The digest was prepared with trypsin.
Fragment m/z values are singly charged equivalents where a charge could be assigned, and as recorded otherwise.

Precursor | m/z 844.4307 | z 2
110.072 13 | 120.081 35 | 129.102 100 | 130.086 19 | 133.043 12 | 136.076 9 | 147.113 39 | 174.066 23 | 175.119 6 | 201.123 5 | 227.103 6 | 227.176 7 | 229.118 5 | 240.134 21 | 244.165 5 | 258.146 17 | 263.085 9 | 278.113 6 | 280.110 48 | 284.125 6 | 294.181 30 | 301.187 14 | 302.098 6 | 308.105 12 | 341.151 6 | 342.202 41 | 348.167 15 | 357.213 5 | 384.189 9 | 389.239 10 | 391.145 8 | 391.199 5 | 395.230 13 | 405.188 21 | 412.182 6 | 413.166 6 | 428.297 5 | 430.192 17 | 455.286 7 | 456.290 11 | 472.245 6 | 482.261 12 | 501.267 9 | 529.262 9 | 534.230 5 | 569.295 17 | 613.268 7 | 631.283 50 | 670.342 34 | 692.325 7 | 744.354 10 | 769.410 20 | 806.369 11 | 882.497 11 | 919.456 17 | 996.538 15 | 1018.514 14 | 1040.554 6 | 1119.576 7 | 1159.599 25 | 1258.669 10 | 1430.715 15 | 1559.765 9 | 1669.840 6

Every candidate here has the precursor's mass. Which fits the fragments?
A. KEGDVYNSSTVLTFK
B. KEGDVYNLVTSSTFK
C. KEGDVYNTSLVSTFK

Answer B: KEGDVYNLVTSSTFK. Series b and y, matched ions: 14 for A, 21 for B and 15 for C.

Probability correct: 99%
Fragment annotation:
120.081	immonium F
129.102	y1-H2O
130.086	y1-NH3
136.076	immonium Y
147.113	y1
201.123	internal-VT
240.134	b2-H2O
258.146	b2
278.113	internal-YN
294.181	y2
302.098	internal-EGD
391.199	internal-YNL
395.230	y3
412.182	b4-H2O
413.166	b4-NH3
430.192	b4
482.261	y4
501.267	a5
529.262	b5
569.295	y5
670.342	y6
692.325	b6
769.410	y7
806.369	b7
882.497	y8
919.456	b8
996.538	y9
1018.514	b9
1119.576	b10
1159.599	y10
1258.669	y11
1430.715	y13
1559.765	y14